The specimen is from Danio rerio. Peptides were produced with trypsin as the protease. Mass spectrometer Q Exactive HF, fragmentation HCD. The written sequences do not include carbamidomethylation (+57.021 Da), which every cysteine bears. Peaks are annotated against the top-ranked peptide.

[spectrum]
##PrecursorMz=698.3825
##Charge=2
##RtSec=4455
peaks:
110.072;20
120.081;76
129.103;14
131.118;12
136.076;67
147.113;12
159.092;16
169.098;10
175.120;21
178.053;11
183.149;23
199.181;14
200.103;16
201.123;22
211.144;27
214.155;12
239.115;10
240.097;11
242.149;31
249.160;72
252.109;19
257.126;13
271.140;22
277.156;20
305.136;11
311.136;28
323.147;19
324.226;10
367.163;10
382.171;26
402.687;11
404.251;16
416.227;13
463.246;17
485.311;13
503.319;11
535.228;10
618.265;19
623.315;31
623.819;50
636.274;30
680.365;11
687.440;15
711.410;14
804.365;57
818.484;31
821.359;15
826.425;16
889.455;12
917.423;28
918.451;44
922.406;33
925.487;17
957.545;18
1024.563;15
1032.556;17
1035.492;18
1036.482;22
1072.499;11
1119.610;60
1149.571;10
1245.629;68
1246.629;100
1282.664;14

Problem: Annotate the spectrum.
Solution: [(129.103, "y1-H2O"), (136.076, "imm Y"), (147.113, "y1"), (249.160, "a2"), (277.156, "b2"), (404.251, "y4"), (485.311, "y5-H2O"), (503.319, "y5"), (687.440, "y7"), (818.484, "y8"), (1119.610, "y11"), (1282.664, "y12")]

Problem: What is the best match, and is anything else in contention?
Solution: LYSDVMAIVGSLK
Certainty: 99%
Another precursor seems to contribute: HNAPDTPALLQQAALPLLTNEDCKR (4+), giving y1 175.120, b2 252.109, b3 323.147, y3 463.246, b5 535.228, b6 636.274, b8 804.365, y6 821.359, y7 922.406, y8 1035.492, y10 1245.629